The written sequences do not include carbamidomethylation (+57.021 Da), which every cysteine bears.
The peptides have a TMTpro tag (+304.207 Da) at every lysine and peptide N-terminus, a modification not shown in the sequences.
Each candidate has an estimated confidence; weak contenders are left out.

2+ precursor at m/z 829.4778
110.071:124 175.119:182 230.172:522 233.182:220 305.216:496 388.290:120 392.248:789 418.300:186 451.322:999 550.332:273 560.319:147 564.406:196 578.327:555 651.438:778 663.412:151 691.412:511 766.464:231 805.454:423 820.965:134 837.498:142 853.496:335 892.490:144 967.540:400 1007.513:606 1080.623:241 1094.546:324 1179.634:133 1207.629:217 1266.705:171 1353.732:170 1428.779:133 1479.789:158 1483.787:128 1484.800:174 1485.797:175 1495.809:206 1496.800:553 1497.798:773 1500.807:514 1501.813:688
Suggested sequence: SWLNSDSLK (near certain)
Modified residues: only the fixed ones
Elemental formula: C62[13C]14H122N14[15N]4O22
Precursor mass error: +4.7 ppm
Share of listed intensity explained: 61%
From protein: Glycosyltransferase 8 domain-containing protein 1 (GLT8D1, Q68CQ7)
Protein positions: 111-119
Peak labels: 451.322 is y1, 564.406 is y2, 651.438 is y3, 766.464 is y4, 853.496 is y5, 967.540 is y6, 1080.623 is y7, 1266.705 is y8, 392.248 is b1, 578.327 is b2, 691.412 is b3, 805.454 is b4, 892.490 is b5, 1007.513 is b6, 1094.546 is b7, 1207.629 is b8, 560.319 is b2-H2O, 550.332 is a2, 663.412 is a3, 1179.634 is a8, 820.965 is p-NH3++, 305.216 is tag ion

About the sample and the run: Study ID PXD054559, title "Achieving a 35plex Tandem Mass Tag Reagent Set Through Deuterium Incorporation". Species: Homo sapiens. Recorded for this sample: material: cells. The digestion used trypsin. The method of fragmentation was HCD.